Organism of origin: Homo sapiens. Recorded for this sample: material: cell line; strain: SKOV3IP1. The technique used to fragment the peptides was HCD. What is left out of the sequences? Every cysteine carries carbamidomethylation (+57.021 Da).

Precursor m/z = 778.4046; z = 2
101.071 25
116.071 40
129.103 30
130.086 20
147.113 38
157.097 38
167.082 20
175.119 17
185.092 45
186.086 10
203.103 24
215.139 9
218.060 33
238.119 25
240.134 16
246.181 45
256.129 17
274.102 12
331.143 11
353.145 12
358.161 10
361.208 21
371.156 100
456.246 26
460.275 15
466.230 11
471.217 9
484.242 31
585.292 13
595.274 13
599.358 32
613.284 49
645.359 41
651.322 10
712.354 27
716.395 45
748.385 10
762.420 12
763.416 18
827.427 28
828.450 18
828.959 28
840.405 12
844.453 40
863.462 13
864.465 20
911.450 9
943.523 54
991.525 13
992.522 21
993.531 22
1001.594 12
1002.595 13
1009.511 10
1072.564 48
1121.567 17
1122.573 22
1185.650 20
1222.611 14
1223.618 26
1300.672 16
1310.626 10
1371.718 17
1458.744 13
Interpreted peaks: {"147.113": "y1 +K", "246.181": "y2 +V", "361.208": "y3 +D", "460.275": "y4 +V", "645.359": "y6 +GQ", "716.395": "y7 +A", "844.453": "y8 +Q", "943.523": "y9 +V", "1072.564": "y10 +E", "1185.650": "y11 +L", "1300.672": "y12 +D", "1371.718": "y13 +A", "1458.744": "y14 +S", "185.092": "b2 +PS", "256.129": "b3 +A", "371.156": "b4 +D", "484.242": "b5 +L", "613.284": "b6 +E", "712.354": "b7 +V", "840.405": "b8 +Q", "911.450": "b9 +A", "1310.626": "b13", "129.103": "y1-H2O", "130.086": "y1-NH3", "827.427": "y8-NH3", "167.082": "b2-H2O", "238.119": "b3-H2O", "353.145": "b4-H2O", "466.230": "b5-H2O", "595.274": "b6-H2O", "157.097": "a2", "456.246": "a5", "585.292": "a6", "186.086": "internal-GQ", "274.102": "internal-SAD", "358.161": "internal-DLE", "101.071": "immonium Q"}
Possible peptides:
1. PSADLEVQAGQVDVK [near certain]
Modifications: none; Formula: C66H110N18O25; Share of listed intensity explained: 67%; Bond coverage: 13 of 14